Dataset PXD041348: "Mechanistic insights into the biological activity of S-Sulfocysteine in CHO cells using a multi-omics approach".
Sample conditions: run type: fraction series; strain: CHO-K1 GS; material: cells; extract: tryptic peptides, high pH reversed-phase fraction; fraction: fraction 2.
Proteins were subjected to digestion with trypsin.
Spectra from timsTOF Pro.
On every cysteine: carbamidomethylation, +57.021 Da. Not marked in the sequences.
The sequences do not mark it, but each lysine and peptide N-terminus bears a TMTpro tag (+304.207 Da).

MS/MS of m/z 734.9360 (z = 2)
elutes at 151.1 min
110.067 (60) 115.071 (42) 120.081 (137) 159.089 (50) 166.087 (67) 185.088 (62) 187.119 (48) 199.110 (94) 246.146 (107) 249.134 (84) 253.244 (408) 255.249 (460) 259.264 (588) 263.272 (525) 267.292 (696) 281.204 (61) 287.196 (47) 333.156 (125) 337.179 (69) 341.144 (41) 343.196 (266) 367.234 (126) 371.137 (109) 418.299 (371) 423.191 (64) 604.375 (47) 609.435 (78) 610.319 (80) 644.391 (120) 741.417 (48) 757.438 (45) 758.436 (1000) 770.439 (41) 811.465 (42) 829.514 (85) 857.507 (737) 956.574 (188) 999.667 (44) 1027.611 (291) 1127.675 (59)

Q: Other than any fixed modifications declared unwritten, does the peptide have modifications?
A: Nope.

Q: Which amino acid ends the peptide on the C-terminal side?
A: Leucine or isoleucine, i.e. L/I.

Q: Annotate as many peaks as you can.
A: 246.15 y2 +NL, 343.20 y3 +P, 418.30 b1 +L, 644.39 b3 +PE, 758.44 b4 +N, 857.51 b5 +V, 956.57 b6 +V, 1027.61 b7 +A, 741.42 b4-NH3, 829.51 a5, 341.14 internal PEN, 367.23 internal VAVP, 610.32 internal PENVVA

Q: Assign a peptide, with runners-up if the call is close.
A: LPENVVAVPNL
Probability: 99%

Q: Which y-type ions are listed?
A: y2 and y3.

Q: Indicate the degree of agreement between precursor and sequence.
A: With a calculated m/z of 734.9384, the error comes to -3.2 ppm.

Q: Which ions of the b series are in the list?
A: b1, b3, b4, b5, b6 and b7.

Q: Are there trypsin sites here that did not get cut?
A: It has none.